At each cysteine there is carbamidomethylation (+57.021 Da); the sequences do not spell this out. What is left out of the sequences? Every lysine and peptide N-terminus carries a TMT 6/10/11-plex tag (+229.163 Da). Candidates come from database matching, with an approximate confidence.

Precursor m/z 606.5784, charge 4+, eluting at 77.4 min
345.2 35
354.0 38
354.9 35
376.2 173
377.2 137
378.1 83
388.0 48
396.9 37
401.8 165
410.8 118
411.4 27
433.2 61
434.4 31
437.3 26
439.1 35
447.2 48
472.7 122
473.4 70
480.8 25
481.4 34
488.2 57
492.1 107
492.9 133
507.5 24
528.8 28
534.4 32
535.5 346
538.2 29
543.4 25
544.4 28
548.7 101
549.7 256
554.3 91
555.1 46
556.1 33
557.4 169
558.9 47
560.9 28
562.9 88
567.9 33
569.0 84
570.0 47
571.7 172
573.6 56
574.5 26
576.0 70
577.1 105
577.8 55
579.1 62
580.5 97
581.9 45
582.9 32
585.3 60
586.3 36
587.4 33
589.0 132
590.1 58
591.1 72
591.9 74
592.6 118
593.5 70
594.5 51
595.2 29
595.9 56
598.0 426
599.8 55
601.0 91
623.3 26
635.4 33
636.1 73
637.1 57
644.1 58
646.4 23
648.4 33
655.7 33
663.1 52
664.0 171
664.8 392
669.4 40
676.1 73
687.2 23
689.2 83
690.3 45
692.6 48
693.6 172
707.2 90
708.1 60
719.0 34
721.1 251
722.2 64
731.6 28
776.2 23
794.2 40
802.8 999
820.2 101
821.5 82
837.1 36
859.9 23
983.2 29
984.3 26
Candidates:
- IYNSIYIGSQDALIAHYPR, 0.40
Fragment ions: 535.5 -> y14(3+), 554.3 -> y4-H2O, 592.6 -> y10(2+), 664.8 -> y12(2+), 721.1 -> y13(2+), 802.8 -> y14(2+)

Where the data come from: The analysed material came from Mus musculus. Lysates acetone precipitated, reduced, alkylated, trypsin digested, TMT labelled and mixed, high pH reversed-phase fractionated into 24 concatenated fractions; nanoLC C18 on Orbitrap Fusion Lumos in SPS-MS3 mode. The sample was digested using trypsin. Which fragmentation method? CID. Low-resolution MS/MS; allow 0.5 m/z on fragment masses.